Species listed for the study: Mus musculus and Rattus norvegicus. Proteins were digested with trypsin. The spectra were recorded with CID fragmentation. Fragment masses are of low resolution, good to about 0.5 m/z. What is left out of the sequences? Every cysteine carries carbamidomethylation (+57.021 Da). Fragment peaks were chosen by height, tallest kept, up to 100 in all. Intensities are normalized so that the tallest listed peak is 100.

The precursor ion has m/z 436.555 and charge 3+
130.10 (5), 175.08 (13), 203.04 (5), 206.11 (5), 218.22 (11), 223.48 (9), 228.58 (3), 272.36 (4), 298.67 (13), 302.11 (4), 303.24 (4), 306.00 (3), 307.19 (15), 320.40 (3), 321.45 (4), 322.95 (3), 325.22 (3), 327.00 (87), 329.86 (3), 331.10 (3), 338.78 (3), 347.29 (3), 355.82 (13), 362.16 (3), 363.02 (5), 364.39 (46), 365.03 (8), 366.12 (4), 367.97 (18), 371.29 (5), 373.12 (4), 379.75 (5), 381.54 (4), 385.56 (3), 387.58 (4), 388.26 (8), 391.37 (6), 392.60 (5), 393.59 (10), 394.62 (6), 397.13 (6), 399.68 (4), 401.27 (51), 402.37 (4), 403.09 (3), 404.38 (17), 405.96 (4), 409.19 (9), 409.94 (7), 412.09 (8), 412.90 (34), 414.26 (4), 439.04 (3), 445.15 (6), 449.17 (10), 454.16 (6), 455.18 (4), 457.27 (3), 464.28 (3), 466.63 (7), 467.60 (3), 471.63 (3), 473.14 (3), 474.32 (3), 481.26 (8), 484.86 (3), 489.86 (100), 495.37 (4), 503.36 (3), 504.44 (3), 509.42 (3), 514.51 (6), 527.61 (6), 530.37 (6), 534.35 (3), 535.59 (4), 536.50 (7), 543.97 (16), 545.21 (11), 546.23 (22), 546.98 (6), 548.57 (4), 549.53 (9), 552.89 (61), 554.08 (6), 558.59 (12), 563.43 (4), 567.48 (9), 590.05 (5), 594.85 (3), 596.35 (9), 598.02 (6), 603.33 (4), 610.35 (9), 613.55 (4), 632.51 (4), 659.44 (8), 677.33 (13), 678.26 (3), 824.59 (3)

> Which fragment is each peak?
{"y8 2+": 489.86, "y8 3+": 327.00, "y6 2+": 364.39, "y9 2+": 546.23, "y5 2+": 307.19, "y1": 175.08, "b6-H2O": 677.33, "y10 3+": 393.59, "b4-H2O": 449.17, "b10 2+": 567.48, "y5-NH3": 596.35, "y3 2+": 223.48, "b6-H2O isotope": 678.26}

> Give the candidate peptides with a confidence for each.
ESLHNNPANRR (prob. 99%)

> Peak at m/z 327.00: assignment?
Peak at m/z 327.00, assigned y8 3+: the last 8 residues (HNNPANRR), charge 3+.

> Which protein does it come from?
Voltage-dependent calcium channel gamma-3 subunit (Cacng3, Q9JJV5, Mus musculus), residues 301 to 311.

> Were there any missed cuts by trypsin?
missed=1; after R10.